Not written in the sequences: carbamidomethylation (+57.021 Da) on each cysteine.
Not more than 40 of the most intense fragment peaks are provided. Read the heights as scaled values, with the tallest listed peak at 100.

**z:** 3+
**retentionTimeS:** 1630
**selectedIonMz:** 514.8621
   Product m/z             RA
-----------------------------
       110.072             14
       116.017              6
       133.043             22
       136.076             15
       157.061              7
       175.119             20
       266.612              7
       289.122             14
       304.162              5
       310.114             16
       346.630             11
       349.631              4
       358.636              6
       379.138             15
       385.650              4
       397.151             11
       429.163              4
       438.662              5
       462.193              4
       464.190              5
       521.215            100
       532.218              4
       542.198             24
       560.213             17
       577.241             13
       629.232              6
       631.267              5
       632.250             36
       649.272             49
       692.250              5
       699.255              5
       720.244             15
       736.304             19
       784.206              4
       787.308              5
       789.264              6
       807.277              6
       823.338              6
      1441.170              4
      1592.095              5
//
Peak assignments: y1 at 175.12, y2 at 304.16, y3 at 464.19, y4 at 521.22, y5 at 649.27, y6 at 736.30, y7 at 823.34, b3 at 310.11, b4 at 397.15, b5 at 560.21, b6 at 720.24, b7 at 807.28, y5-18 at 631.27, y5-17 at 632.25, b4-18 at 379.14, b5-18 at 542.20, b7-18 at 789.26, a5 at 532.22, a6 at 692.25, imm. H at 110.07, imm. C(cam) at 133.04, imm. Y at 136.08
Best hit: DGHSYCSSQGCER (near certain, 99%)
Elemental formula: C58H87N21O25S2
Calculated mass: 1541.5623 Da
Precursor mass error: +1.4 ppm
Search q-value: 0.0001
Species: Mus musculus
Order not shown by the fragments: D1-H3

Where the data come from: This one is from Mus musculus. Ten commonly used mouse syngeneic tumor models were characterised by proteomics, alongside genomics and transcriptomics, to compare them with human tumors for immuno-oncology model selection. Cells grown in vitro and tumors grown in immunocompetent strain-matched mice were split into membrane-enriched and soluble fractions. These runs are membrane fractions, one per model. Enzyme: trypsin. Acquisition: HCD on Q Exactive.